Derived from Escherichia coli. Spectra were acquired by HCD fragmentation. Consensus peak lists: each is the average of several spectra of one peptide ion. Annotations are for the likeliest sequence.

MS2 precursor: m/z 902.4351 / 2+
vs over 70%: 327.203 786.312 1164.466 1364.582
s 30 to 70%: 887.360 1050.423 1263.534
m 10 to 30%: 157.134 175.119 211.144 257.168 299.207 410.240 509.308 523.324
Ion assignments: 327.203 = b4 | 786.312 = y6 | 1164.466 = y9 | 1364.582 = y11 | 887.360 = y7 | 1263.534 = y10 | 1050.423 = y8 | 299.207 = a4 | 157.134 = a2 | 175.119 = y1 | 523.324 = b6-H2O
Call: ALAAITVNYTPC[+57.0215]GHC[+57.0215]R (confident)
Molecular formula: C76H122N24O23S2 | Bonds covered: 8 of 15 | Protein: Cytidine deaminase (cdd, P0ABF6) | Order taken from the database: A1-A4, P11-C15